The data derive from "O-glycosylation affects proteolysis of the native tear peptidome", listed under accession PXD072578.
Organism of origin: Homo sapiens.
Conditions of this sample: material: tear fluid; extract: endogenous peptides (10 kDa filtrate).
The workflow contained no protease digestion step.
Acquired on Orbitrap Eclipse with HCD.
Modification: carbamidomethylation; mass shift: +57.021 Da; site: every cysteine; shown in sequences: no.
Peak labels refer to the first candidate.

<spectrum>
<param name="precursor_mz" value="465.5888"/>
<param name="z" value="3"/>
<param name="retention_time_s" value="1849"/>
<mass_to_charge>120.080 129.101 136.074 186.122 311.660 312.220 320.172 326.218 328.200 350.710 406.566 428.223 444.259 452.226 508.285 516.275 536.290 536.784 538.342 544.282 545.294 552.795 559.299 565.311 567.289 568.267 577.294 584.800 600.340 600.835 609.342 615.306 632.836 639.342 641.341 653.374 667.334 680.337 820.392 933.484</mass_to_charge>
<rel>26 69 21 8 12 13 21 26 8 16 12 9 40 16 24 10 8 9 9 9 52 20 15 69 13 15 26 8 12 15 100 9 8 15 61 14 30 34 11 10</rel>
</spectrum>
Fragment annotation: y4 508.285, y5 +G 565.311, y6 +D 680.337, y10(2+) 577.294, y11(2+) +K 641.341, y3-NH3 328.200, y8-CH4SO 820.392, y9-CH4SO 933.484, y10-CH4SO(2+) 545.294, y11-CH4SO(2+) 609.342, precursor-CH4SO(3+) 444.259, imm(Y) 136.074
Ranking:
- LKRLGM[Oxidation]DGYRGI	0.90
PTMs: oxidation on M6
Elemental formula: C60H103N19O17S
Calculated monoisotopic mass: 1393.7500 Da
Precursor error: -3.9 ppm
Explained intensity: 51%
Bonds covered: 5 of 11
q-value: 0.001
Neutral mass: 1393.745 Da